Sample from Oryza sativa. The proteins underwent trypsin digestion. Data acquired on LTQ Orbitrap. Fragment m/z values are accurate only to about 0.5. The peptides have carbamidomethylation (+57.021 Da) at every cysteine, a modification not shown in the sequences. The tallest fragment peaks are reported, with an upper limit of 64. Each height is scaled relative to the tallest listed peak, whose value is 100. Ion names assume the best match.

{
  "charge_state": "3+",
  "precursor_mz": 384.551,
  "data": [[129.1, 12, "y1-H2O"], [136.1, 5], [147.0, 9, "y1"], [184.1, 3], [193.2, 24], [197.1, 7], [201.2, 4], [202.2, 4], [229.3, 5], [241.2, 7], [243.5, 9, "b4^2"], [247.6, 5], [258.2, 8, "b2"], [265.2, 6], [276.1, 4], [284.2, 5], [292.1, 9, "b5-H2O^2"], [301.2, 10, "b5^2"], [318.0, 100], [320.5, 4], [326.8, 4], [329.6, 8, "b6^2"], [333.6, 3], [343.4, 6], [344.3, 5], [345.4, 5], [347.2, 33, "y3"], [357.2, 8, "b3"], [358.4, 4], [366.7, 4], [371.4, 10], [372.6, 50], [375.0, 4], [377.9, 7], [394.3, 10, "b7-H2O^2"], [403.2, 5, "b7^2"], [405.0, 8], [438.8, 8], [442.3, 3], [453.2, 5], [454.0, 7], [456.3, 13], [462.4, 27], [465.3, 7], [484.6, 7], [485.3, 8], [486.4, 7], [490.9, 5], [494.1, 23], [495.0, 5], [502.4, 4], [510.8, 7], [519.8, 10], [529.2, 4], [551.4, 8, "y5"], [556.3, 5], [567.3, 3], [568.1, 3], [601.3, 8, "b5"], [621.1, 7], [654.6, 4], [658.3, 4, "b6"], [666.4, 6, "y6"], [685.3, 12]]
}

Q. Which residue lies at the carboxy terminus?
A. K, lysine.

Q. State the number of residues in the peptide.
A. The peptide is 10 residues long.

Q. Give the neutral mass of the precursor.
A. 1150.631 Da; that is (m/z − 1.00728) times 3.

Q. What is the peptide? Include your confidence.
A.
1. TRVEDGFSLK, very strong

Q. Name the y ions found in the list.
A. y1, y3, y5 and y6.